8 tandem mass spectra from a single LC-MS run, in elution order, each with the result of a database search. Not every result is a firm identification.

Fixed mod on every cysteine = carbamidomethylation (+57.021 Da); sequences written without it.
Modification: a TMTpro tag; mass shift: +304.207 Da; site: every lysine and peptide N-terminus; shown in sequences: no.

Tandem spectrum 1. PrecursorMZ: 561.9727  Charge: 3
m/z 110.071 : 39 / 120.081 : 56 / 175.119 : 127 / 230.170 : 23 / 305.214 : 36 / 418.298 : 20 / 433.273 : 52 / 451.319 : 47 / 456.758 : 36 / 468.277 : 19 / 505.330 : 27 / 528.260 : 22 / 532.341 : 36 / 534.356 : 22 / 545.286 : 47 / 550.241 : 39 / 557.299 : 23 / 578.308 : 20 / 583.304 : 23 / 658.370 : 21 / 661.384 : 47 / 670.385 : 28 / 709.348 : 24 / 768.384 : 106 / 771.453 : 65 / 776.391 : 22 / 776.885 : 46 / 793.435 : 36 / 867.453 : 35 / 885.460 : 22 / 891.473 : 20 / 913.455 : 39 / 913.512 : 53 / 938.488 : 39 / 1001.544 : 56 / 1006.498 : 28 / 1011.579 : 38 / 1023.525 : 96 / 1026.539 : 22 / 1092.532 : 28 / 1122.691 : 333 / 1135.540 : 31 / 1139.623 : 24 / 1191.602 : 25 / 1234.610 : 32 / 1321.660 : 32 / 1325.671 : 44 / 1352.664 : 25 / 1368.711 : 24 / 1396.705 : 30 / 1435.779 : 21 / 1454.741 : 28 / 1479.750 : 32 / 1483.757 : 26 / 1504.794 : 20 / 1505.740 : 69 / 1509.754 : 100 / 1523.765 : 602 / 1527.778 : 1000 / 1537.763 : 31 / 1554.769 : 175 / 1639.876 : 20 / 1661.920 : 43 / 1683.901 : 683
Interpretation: QVETELLPCLR and a sodium ion in place of a proton (+21.982 Da), position not fixed by the fragments (prob. 40%); something unlisted (prob. 60%)
Annotation: {"y1": 175.119, "cleaved tag": 305.214, "b1": 433.273, "y4-NH3": 528.260, "b2": 532.341, "y4": 545.286, "y5": 658.370, "b3": 661.384, "y6": 771.453, "a5": 885.460, "b5": 913.455, "y8-NH3": 1006.498, "y8": 1023.525, "b6": 1026.539, "y9-NH3": 1135.540, "b7": 1139.623, "y10-NH3": 1234.610, "a9": 1368.711, "b9": 1396.705, "prec": 1683.901}

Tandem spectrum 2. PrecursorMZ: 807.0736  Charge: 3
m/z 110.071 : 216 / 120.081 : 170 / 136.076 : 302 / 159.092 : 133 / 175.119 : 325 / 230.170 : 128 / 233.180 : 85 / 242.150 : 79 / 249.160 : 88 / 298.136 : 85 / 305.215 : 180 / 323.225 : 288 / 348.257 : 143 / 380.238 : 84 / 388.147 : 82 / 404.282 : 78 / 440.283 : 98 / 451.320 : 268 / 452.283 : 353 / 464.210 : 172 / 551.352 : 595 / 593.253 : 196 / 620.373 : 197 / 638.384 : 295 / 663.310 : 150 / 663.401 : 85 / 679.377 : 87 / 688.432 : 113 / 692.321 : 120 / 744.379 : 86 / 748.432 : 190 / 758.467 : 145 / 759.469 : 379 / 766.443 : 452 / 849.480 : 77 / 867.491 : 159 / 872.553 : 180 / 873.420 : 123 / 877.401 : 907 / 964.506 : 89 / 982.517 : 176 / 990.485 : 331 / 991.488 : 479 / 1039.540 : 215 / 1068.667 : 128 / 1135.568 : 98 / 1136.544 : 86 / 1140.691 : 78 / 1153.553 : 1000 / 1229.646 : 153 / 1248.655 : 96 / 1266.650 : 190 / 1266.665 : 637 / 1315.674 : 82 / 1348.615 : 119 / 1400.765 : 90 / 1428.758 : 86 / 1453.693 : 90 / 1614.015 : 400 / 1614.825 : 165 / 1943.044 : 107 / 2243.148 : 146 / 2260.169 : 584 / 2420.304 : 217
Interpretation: FVSQTN[Deamidated]GNLYIANVESSDR (prob. 99%)
Mass error: +0.1 ppm
Share of listed intensity explained: 54%
Backbone bonds with an ion: 14 of 18
Annotation: {"immonium F": 120.081, "immonium Y": 136.076, "y1": 175.119, "cleaved tag": 305.215, "int. TN[Deamidated]GN": 388.147, "b1": 452.283, "y4": 464.210, "b2": 551.352, "y5": 593.253, "b3-H2O": 620.373, "b3": 638.384, "y6": 692.321, "b4-H2O": 748.432, "b4": 766.443, "b5-H2O": 849.480, "b5": 867.491, "y8": 877.401, "b6-H2O": 964.506, "b6": 982.517, "y9": 990.485, "b7": 1039.540, "b8-H2O": 1135.568, "y10": 1153.553, "b9-H2O": 1248.655, "b9": 1266.665}

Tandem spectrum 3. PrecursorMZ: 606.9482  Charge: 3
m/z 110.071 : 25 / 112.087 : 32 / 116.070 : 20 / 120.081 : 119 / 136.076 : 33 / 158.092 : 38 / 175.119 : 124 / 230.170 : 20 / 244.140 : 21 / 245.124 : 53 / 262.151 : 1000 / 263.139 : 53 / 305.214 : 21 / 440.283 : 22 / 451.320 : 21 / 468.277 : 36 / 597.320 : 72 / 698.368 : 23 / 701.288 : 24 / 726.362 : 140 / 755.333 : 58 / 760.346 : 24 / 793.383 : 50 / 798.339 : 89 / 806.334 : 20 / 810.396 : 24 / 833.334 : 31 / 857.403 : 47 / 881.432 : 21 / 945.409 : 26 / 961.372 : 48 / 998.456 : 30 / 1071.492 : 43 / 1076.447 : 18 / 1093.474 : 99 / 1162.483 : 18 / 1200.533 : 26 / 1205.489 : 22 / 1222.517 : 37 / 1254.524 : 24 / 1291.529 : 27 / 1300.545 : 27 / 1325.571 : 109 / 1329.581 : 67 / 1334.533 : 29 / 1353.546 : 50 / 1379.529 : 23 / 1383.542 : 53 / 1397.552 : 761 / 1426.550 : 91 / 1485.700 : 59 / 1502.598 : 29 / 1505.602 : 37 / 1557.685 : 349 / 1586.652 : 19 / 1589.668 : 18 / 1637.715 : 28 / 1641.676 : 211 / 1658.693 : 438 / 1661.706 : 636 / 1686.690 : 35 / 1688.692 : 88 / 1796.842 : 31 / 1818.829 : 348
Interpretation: no peptide assigned

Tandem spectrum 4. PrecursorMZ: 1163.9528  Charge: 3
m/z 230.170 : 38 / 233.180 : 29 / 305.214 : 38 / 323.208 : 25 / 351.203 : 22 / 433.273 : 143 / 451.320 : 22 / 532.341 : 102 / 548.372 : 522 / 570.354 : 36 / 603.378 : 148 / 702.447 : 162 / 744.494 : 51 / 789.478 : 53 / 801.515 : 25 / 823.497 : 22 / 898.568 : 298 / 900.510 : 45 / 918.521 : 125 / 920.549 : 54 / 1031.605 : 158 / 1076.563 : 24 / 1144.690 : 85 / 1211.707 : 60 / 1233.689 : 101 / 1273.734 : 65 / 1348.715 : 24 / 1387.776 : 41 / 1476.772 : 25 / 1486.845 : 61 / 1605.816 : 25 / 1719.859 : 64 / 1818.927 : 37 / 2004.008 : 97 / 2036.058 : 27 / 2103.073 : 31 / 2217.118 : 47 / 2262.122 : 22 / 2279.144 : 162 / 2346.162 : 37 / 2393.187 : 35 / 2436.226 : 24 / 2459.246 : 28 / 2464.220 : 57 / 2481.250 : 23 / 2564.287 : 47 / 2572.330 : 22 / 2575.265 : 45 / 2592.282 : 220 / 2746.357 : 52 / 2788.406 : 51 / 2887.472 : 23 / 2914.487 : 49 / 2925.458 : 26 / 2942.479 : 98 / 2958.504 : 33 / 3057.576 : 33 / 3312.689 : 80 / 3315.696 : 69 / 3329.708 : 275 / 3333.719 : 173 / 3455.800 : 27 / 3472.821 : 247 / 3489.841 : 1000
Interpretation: QVAVSELLENVGQVNEQDGGAQPGPVPK, carrying a sodium ion in place of a proton (+21.982 Da) at an undetermined site (prob. 90%)
Annotation: {"cleaved tag": 305.214, "int. PGPV": 351.203, "b1": 433.273, "y1": 451.320, "b2": 532.341, "y2": 548.372, "b3": 603.378, "b4": 702.447, "y4": 744.494, "b5": 789.478, "y5": 801.515, "y6": 898.568, "b6-H2O": 900.510, "b6": 918.521, "b7": 1031.605, "b8": 1144.690, "y10": 1211.707, "b9": 1273.734, "b10": 1387.776, "b11": 1486.845, "y13": 1605.816, "y14": 1719.859, "y15": 1818.927, "y17": 2004.008, "b16": 2036.058, "y18": 2103.073, "y19": 2217.118, "b18-NH3": 2262.122, "b18": 2279.144, "y20": 2346.162, "b20": 2393.187, "a21": 2436.226, "y21": 2459.246, "b21": 2464.220, "a22": 2564.287, "y22": 2572.330, "b22-NH3": 2575.265, "b22": 2592.282, "b24": 2746.357, "y24": 2788.406, "y25": 2887.472, "a26": 2914.487, "b26-NH3": 2925.458, "b26": 2942.479, "y26": 2958.504, "y27": 3057.576, "prec": 3489.841}

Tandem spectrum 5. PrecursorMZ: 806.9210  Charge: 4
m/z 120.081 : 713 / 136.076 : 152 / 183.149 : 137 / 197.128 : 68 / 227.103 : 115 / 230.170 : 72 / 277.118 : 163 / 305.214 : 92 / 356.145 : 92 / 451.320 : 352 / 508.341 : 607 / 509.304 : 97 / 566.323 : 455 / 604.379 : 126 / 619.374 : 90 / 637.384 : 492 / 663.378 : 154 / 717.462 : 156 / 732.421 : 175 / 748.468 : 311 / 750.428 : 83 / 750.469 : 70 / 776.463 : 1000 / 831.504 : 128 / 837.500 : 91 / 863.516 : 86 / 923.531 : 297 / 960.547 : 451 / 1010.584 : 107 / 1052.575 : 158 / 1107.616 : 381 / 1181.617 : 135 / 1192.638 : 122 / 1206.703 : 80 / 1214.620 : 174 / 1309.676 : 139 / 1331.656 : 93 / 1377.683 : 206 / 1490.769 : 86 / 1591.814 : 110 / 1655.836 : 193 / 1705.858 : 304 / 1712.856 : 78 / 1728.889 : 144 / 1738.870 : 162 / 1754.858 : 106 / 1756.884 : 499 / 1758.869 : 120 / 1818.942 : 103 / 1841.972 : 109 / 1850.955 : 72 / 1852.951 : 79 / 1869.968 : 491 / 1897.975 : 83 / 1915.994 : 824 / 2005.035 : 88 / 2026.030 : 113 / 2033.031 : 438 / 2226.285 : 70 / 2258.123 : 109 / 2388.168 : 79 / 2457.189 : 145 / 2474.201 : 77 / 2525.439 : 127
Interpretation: GFGPIFEEQPINTIYPEESLEGK and a sodium ion in place of a proton (+21.982 Da), position not fixed by the fragments (prob. 90%)
Annotation: {"immonium F": 120.081, "immonium Y": 136.076, "int. FE": 277.118, "cleaved tag": 305.214, "y1": 451.320, "y2": 508.341, "b2": 509.304, "b3": 566.323, "y3-H2O": 619.374, "y3": 637.384, "b4": 663.378, "a5": 748.468, "y4": 750.469, "b5": 776.463, "y5": 837.500, "b6": 923.531, "b7": 1052.575, "b8": 1181.617, "y8": 1214.620, "b9": 1309.676, "y9": 1377.683, "y10": 1490.769, "y11": 1591.814, "y12": 1705.858, "y13": 1818.942, "y14-H2O": 1897.975, "y14": 1915.994, "y15-H2O": 2026.030, "b18": 2388.168, "b19-H2O": 2457.189}

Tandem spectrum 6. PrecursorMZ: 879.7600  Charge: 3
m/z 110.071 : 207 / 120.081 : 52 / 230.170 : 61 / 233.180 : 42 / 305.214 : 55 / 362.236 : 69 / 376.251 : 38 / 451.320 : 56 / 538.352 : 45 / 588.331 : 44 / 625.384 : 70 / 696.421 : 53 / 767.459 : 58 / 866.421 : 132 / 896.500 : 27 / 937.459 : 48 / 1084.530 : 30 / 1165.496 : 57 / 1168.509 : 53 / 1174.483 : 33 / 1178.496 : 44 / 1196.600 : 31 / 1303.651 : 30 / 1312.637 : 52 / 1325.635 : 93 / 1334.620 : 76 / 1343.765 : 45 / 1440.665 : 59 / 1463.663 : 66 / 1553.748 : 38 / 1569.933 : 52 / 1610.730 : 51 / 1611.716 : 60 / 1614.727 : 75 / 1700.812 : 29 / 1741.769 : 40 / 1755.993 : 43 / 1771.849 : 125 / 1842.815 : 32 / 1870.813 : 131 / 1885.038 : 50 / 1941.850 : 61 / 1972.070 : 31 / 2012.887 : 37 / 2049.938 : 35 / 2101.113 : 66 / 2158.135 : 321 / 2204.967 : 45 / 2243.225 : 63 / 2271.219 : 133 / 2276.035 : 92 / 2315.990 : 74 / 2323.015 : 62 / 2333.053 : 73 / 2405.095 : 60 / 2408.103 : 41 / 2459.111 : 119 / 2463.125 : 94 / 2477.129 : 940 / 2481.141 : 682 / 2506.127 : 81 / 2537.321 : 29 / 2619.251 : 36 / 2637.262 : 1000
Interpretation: GPEYDAFLDEFMEAASSK and a sodium ion in place of a proton (+21.982 Da), position not fixed by the fragments (prob. 90%)
Annotation: {"immonium F": 120.081, "cleaved tag": 305.214, "b1": 362.236, "y1": 451.320, "y2": 538.352, "b3": 588.331, "y3": 625.384, "y4": 696.421, "y5": 767.459, "b5": 866.421, "y6": 896.500, "b6": 937.459, "b7": 1084.530, "b9": 1312.637, "y9": 1325.635, "y10": 1440.665, "b10": 1463.663, "y11": 1553.748, "b11": 1610.730, "y12": 1700.812, "b12": 1741.769, "y13": 1771.849, "a13": 1842.815, "b13": 1870.813, "b14": 1941.850, "b15": 2012.887, "y15": 2049.938, "y17": 2276.035, "prec": 2637.262}

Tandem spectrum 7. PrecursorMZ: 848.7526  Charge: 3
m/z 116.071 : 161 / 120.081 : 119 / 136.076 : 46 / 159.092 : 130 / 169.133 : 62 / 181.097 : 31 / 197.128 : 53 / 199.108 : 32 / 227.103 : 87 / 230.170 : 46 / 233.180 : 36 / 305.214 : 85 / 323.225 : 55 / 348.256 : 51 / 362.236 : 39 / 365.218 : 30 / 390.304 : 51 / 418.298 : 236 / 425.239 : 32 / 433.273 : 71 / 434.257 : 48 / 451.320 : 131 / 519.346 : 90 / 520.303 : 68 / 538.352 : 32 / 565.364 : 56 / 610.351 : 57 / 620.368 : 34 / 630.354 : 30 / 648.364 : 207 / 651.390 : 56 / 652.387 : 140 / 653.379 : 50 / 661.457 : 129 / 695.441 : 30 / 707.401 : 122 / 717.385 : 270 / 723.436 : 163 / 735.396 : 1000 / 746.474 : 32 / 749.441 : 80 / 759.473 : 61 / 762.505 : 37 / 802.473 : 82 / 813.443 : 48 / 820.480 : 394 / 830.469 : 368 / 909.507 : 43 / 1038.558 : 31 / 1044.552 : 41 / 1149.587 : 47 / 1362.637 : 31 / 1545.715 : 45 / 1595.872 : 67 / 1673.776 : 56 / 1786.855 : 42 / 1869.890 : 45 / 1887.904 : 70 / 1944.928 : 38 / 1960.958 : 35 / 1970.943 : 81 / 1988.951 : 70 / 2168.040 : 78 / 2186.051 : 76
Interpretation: FTGLWESGPEDQLTTPTLEP with a sodium ion in place of a proton (+21.982 Da); the site is not settled (prob. 90%)
Annotation: {"y1": 116.071, "immonium F": 120.081, "immonium W": 159.092, "y2-H2O": 227.103, "cleaved tag": 305.214, "b3": 610.351, "a4": 695.441, "b4": 723.436, "b5": 909.507, "b6": 1038.558, "y12": 1362.637, "b11": 1545.715, "b12": 1673.776, "b13": 1786.855, "b14-H2O": 1869.890, "b14": 1887.904, "a15": 1960.958, "b15-H2O": 1970.943, "b15": 1988.951}

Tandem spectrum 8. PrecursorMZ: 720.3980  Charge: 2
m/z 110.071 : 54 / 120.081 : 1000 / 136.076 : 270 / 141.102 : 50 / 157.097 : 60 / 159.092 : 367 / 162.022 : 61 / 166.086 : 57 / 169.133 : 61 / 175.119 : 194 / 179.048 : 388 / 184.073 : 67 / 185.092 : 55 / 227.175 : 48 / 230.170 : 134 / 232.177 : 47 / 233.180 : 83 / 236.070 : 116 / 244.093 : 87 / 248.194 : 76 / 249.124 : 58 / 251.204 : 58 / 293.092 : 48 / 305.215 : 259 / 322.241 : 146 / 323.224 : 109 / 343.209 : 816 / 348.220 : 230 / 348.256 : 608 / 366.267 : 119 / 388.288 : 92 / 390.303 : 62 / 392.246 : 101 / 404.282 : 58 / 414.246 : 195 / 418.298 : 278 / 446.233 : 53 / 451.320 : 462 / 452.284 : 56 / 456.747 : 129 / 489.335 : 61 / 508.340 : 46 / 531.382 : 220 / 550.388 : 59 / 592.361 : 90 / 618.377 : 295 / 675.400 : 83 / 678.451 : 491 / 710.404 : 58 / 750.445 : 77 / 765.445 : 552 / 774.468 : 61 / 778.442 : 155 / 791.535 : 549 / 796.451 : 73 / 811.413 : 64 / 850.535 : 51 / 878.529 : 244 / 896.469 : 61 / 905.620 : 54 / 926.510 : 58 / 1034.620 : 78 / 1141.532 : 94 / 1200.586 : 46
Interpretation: LLFLLGADGGC (prob. 99%)
Mass error: -0.0 ppm
Share of listed intensity explained: 32%
Backbone bonds with an ion: 7 of 10
Annotation: {"immonium F": 120.081, "y1": 179.048, "y2": 236.070, "int. GAD": 244.093, "y3": 293.092, "cleaved tag": 305.215, "a1": 390.303, "b1": 418.298, "b2": 531.382, "b3": 678.451, "b4": 791.535}

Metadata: Taxon: Rattus norvegicus. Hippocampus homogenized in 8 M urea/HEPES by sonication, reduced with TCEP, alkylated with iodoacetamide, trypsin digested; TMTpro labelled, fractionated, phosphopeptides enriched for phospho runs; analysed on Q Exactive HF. Sample details: material: hippocampus; time: aged (70 weeks old at start); tmt mix: ethanol gavage and water gavage rats; fraction: 23. The digesting enzyme was trypsin. MS/MS acquired on Q Exactive HF.